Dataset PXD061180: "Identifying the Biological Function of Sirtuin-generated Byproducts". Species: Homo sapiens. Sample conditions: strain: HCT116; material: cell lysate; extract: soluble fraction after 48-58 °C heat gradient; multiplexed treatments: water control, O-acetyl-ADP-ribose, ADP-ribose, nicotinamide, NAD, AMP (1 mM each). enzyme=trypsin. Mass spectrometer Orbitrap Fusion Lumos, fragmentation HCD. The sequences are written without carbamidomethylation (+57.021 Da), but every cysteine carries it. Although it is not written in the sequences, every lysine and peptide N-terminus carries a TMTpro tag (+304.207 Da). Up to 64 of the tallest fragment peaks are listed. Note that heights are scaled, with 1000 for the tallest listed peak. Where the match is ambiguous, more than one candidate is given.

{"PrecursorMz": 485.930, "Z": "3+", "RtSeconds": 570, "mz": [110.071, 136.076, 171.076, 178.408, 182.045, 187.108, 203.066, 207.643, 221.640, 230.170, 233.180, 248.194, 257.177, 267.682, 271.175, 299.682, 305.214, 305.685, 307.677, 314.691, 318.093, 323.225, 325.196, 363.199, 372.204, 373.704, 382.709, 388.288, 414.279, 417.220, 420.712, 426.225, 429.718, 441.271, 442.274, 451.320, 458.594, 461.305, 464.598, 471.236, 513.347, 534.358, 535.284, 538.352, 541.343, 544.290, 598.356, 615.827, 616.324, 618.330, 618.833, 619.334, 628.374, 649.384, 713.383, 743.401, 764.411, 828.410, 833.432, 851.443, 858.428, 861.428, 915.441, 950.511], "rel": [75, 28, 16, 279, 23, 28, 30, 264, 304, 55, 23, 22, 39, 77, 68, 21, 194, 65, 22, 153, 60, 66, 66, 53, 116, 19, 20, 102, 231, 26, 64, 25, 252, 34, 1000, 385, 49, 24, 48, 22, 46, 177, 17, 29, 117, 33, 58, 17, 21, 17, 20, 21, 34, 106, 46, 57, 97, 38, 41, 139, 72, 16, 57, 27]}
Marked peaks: 451.320 is y1, 598.356 is y2, 299.682 is y2 2+, 713.383 is y3, 828.410 is y4, 915.441 is y5, 442.274 is b1, 221.640 is b1 2+, 541.343 is b2, 271.175 is b2 2+, 628.374 is b3, 314.691 is b3 2+, 743.401 is b4, 372.204 is b4 2+, 858.428 is b5, 429.718 is b5 2+, 534.358 is y2-CH4SO, 267.682 is y2-CH4SO 2+, 649.384 is y3-CH4SO, 764.411 is y4-CH4SO, 851.443 is y5-CH4SO, 950.511 is y6-CH4SO, 305.685 is b3-H2O 2+, 363.199 is b4-H2O 2+, 420.712 is b5-H2O 2+, 414.279 is a1, 513.347 is a2, 464.598 is precursor-CH4SO 3+, 187.108 is int(VS), 203.066 is int(SD), 318.093 is int(SDD), 110.071 is imm. H, 305.214 is intact tag
Rank 1: HVSDDM[Oxidation]K (0.99)
Bond coverage: 6 of 6
From protein: Adenylyl cyclase-associated protein 1 (CAP1, Q01518)
Protein positions: 273-279
Protein's organism: Homo sapiens
Measured neutral mass: 1454.768 Da
Order not fixed by the main ion series: none